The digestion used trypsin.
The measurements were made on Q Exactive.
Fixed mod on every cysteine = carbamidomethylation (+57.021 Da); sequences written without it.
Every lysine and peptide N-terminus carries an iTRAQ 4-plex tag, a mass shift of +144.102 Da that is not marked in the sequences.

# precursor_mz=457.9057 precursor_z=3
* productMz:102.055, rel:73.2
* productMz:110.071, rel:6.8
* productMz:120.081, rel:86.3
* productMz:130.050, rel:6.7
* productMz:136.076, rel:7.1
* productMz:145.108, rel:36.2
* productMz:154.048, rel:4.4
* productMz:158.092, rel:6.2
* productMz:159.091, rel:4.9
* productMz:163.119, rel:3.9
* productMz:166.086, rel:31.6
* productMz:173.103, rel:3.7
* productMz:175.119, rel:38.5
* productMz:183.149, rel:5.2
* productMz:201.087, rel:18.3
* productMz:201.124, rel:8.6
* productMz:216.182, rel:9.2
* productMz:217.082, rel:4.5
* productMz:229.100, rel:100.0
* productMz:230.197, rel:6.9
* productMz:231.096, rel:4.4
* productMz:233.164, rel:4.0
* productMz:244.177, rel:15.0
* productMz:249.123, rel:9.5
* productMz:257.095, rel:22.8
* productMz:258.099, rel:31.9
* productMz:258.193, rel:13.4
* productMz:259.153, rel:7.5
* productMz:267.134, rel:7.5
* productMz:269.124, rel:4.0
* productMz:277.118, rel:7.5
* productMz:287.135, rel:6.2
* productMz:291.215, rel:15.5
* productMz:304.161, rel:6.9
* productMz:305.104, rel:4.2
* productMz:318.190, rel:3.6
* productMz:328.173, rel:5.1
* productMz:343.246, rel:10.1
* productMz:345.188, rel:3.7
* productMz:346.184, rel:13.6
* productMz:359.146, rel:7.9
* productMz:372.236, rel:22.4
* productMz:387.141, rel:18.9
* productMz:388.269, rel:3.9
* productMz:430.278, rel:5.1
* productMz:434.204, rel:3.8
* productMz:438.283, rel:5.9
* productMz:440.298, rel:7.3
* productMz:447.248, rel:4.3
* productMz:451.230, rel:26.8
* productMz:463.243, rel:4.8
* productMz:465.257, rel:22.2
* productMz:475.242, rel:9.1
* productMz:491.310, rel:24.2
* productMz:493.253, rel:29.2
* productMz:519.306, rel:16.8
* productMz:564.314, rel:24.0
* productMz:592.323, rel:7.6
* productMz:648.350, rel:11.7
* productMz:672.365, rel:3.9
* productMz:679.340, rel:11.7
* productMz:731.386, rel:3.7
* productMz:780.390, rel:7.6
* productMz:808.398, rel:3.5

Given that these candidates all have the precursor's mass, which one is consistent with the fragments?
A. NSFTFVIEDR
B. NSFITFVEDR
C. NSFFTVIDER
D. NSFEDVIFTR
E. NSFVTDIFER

Choice E, NSFVTDIFER. Matched fragment ions of the b and y series: 4 for A, 4 for B, 5 for C, 4 for D and 11 for E.

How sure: 99%
Explained peaks: 102.055 [imm E] | 120.081 [imm F] | 145.108 [intact tag] | 158.092 [y_1-NH3] | 175.119 [y_1] | 259.153 [b_1] | 287.135 [y_2-NH3] | 304.161 [y_2] | 318.190 [a_2] | 328.173 [b_2-H2O] | 346.184 [b_2] | 434.204 [y_3-NH3] | 451.230 [y_3] | 465.257 [a_3] | 475.242 [b_3-H2O] | 493.253 [b_3] | 564.314 [y_4] | 592.323 [b_4] | 679.340 [y_5] | 780.390 [y_6] | 808.398 [b_6]